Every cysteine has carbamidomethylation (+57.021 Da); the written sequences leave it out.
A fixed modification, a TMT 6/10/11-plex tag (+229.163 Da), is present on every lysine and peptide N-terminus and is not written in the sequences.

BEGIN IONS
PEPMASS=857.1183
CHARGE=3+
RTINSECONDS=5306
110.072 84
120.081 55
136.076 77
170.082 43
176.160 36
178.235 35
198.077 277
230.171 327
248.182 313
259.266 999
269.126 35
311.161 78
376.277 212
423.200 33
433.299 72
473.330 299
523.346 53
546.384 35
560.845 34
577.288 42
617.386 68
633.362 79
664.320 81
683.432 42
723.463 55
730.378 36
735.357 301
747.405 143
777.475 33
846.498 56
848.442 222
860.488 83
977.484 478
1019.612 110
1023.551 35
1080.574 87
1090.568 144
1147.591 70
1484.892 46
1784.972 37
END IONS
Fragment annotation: immonium Y at 136.076, intact tag at 230.171, y1 at 376.277, y2 at 473.330, b3 at 577.288, y3 at 633.362, b4 at 664.320, y4-NH3 at 730.378, b5 at 735.357, y4 at 747.405, b6 at 848.442, y5 at 860.488, b7 at 977.484, y6 at 1023.551, y7 at 1080.574, b8 at 1090.568, b9 at 1147.591
Candidate: SMESAIEIGQTLGYINCPK
Assignment confidence: very strong, 99%
PTMs: only the fixed ones
Elemental formula: C106[13C]8H187N25[15N]2O35S2
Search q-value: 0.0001
Protein: Ribonuclease J1 (rnjA, Q45493)
Taxon: Bacillus subtilis
Neutral mass: 2568.333 Da
Residues whose order the peaks leave open: S1-E3, Q10-L12

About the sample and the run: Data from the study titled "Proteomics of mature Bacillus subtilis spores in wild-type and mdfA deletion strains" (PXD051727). The sample originates from Bacillus subtilis PY79. Conditions of this sample: strain: PY79; material: mature spores; extract: high pH reversed-phase peptide fraction; fraction: 6. Protease for the digest: trypsin. Run on Orbitrap Fusion.